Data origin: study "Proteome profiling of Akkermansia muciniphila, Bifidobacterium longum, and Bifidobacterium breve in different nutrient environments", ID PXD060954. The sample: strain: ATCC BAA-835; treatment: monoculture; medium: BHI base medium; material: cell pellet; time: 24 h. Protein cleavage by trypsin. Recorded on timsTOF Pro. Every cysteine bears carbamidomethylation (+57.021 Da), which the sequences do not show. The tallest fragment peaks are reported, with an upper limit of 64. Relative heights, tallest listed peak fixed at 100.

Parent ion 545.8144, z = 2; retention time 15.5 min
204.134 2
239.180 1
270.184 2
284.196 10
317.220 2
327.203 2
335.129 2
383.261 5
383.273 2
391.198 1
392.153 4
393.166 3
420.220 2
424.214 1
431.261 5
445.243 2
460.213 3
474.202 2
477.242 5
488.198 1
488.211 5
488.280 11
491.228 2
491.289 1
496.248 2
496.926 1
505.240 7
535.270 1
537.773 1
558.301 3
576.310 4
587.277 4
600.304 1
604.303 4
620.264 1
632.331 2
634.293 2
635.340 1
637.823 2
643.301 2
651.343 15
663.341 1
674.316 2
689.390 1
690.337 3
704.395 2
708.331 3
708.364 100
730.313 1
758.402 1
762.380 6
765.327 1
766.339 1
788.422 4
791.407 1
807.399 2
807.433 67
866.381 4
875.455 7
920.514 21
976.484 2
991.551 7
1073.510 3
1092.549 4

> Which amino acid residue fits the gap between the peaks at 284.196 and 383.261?
For a gap of 99.065, the match is valine (V), with residue mass 99.068.

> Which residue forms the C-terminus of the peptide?
Lysine, i.e. K.

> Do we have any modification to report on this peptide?
None.

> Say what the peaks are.
708.364 (y7+) | 807.433 (y8+) | 920.514 (y9+) | 651.343 (y6+) | 488.280 (y5+) | 284.196 (b3+) | 991.551 (y10+) | 431.261 (y4+) | 383.261 (b4+) | 392.153 (int GYGN) | 317.220 (y3+) | 204.134 (y2+)

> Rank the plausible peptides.
VAIVGYGNIGK (confidence 0.99)

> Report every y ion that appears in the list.
y2, y3, y4, y5, y6, y7, y8, y9 and y10.